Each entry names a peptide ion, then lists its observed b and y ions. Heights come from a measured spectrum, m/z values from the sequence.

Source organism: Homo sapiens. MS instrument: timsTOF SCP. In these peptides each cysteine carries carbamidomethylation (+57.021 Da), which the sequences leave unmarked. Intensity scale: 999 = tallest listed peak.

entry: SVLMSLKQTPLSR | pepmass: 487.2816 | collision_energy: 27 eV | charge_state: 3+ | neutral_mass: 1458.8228
Ion m/z & Height & assignment \\
300.192 & 320 & b3+ \\
375.235 & 184 & y3+ \\
415.248 & 999 & y7++ \\
431.232 & 727 & b4+ \\
472.288 & 902 & y4+ \\
515.306 & 630 & y9++ \\
518.264 & 737 & b5+ \\
573.336 & 291 & y5+ \\
580.826 & 824 & y10++ \\
637.368 & 630 & y11++ \\
701.394 & 514 & y6+ \\
829.489 & 466 & y7+ \\
1029.605 & 786 & y9+ \\
$$$$

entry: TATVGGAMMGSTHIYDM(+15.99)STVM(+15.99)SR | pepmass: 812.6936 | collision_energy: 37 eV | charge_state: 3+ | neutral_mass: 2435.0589
Ion m/z & Height & assignment \\
262.151 & 332 & y2+ \\
274.140 & 999 & b3+ \\
373.208 & 401 & b4+ \\
409.186 & 98 & y3+ \\
430.230 & 471 & b5+ \\
508.255 & 172 & y4+ \\
558.288 & 94 & b7+ \\
561.234 & 213 & y9++ \\
609.302 & 184 & y5+ \\
617.776 & 291 & y10++ \\
686.305 & 197 & y11++ \\
689.329 & 229 & b8+ \\
696.334 & 106 & y6+ \\
736.829 & 315 & y12++ \\
739.842 & 205 & b15++ \\
797.355 & 258 & b16++ \\
808.856 & 790 & y14++ \\
843.370 & 307 & y7+ \\
874.376 & 565 & y15++ \\
877.391 & 233 & b10+ \\
939.896 & 233 & y16++ \\
958.397 & 213 & y8+ \\
964.913 & 197 & b19++ \\
975.415 & 217 & y17++ \\
1003.926 & 279 & y18++ \\
1014.447 & 246 & b20++ \\
1032.436 & 336 & y19++ \\
1065.470 & 287 & b12+ \\
1081.970 & 307 & y20++ \\
1121.460 & 213 & y9+ \\
1132.494 & 336 & y21++ \\
1234.544 & 143 & y10+ \\
1371.603 & 213 & y11+ \\
$$$$

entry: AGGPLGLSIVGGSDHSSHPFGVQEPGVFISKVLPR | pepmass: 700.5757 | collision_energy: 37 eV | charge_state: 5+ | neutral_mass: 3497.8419
Ion m/z & Height & assignment \\
272.172 & 730 & y2+ \\
306.713 & 920 & y5++ \\
484.324 & 528 & y4+ \\
529.840 & 539 & y9++ \\
566.330 & 101 & b7+ \\
606.877 & 920 & y11++ \\
612.419 & 573 & y5+ \\
653.362 & 382 & b8+ \\
671.398 & 999 & y12++ \\
699.451 & 730 & y6+ \\
812.535 & 898 & y7+ \\
959.604 & 584 & y8+ \\
$$$$

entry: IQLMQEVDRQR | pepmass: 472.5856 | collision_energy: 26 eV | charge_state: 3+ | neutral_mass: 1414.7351
Ion m/z & Height & assignment \\
242.150 & 349 & b2+ \\
337.191 & 864 & y5++ \\
531.261 & 999 & y8++ \\
587.803 & 642 & y9++ \\
651.833 & 769 & y10++ \\
673.374 & 745 & y5+ \\
802.417 & 317 & y6+ \\
$$$$

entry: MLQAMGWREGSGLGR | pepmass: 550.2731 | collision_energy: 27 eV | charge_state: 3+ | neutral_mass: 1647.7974
Ion m/z & Height & assignment \\
373.190 & 134 & b3+ \\
402.246 & 311 & y4+ \\
444.228 & 347 & b4+ \\
489.278 & 238 & y5+ \\
509.265 & 420 & y9++ \\
537.776 & 439 & y10++ \\
546.299 & 408 & y6+ \\
603.296 & 554 & y11++ \\
638.814 & 500 & y12++ \\
675.342 & 292 & y7+ \\
702.844 & 999 & y13++ \\
759.386 & 55 & y14++ \\
974.470 & 134 & b8+ \\
$$$$

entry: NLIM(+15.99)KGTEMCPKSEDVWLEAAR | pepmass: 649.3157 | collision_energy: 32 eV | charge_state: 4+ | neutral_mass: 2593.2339
Ion m/z & Height & assignment \\
228.134 & 208 & b2+ \\
246.156 & 416 & y2+ \\
317.193 & 508 & y3+ \\
341.218 & 438 & b3+ \\
373.203 & 433 & y6++ \\
422.737 & 248 & y7++ \\
446.236 & 637 & y4+ \\
488.254 & 305 & b4+ \\
559.320 & 999 & y5+ \\
597.769 & 402 & b10++ \\
616.349 & 248 & b5+ \\
673.370 & 88 & b6+ \\
700.862 & 243 & y12++ \\
745.399 & 225 & y6+ \\
753.859 & 212 & b13++ \\
774.418 & 239 & b7+ \\
780.877 & 310 & y13++ \\
818.381 & 208 & b14++ \\
844.468 & 49 & y7+ \\
875.894 & 239 & b15++ \\
903.460 & 323 & b8+ \\
989.953 & 398 & y17++ \\
1018.468 & 340 & b17++ \\
1419.679 & 141 & b12+ \\
$$$$

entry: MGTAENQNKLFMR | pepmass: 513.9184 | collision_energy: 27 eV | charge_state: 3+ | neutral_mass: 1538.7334
Ion m/z & Height & assignment \\
306.159 & 324 & y2+ \\
361.154 & 92 & b4+ \\
404.729 & 244 & y6++ \\
453.228 & 305 & y3+ \\
525.779 & 149 & y8++ \\
566.312 & 111 & y4+ \\
590.301 & 221 & y9++ \\
625.819 & 195 & y10++ \\
676.343 & 294 & y11++ \\
694.407 & 191 & y5+ \\
704.854 & 999 & y12++ \\
808.450 & 244 & y6+ \\
1050.551 & 92 & y8+ \\
1179.594 & 38 & y9+ \\
$$$$

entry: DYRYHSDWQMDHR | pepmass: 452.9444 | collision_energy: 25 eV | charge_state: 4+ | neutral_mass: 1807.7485
Ion m/z & Height & assignment \\
214.106 & 898 & y3++ \\
312.178 & 999 & y2+ \\
411.680 & 660 & b6++ \\
427.205 & 403 & y3+ \\
435.199 & 907 & b3+ \\
436.695 & 935 & y6++ \\
469.194 & 733 & b7++ \\
494.209 & 358 & y7++ \\
558.245 & 834 & y4+ \\
562.233 & 293 & b8++ \\
606.254 & 605 & y9++ \\
686.304 & 202 & y5+ \\
735.321 & 82 & b5+ \\
987.410 & 477 & y7+ \\
1123.459 & 165 & b8+ \\
$$$$

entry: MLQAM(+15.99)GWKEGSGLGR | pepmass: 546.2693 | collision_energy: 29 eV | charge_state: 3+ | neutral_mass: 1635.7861
Ion m/z & Height & assignment \\
338.175 & 460 & y7++ \\
373.190 & 999 & b3+ \\
402.222 & 509 & y8++ \\
489.278 & 676 & y5+ \\
523.773 & 118 & y10++ \\
546.299 & 578 & y6+ \\
597.290 & 764 & y11++ \\
618.281 & 509 & b11++ \\
632.809 & 950 & y12++ \\
675.342 & 588 & y7+ \\
696.838 & 823 & y13++ \\
753.380 & 568 & y14++ \\
803.437 & 235 & y8+ \\
1046.538 & 225 & y10+ \\
$$$$

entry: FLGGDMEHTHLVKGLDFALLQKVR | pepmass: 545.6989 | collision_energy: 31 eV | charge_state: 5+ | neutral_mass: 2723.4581
Ion m/z & Height & assignment \\
261.160 & 375 & b2+ \\
274.187 & 740 & y2+ \\
322.216 & 280 & y5++ \\
378.758 & 344 & y6++ \\
402.282 & 835 & y3+ \\
487.811 & 53 & y8++ \\
490.230 & 270 & b5+ \\
530.341 & 883 & y4+ \\
545.324 & 999 & y9++ \\
601.866 & 365 & y10++ \\
630.377 & 296 & y11++ \\
643.425 & 375 & y5+ \\
694.425 & 565 & y12++ \\
743.959 & 312 & y13++ \\
756.509 & 275 & y6+ \\
800.501 & 322 & y14++ \\
827.546 & 169 & y7+ \\
974.615 & 423 & y8+ \\
1202.726 & 296 & y10+ \\
$$$$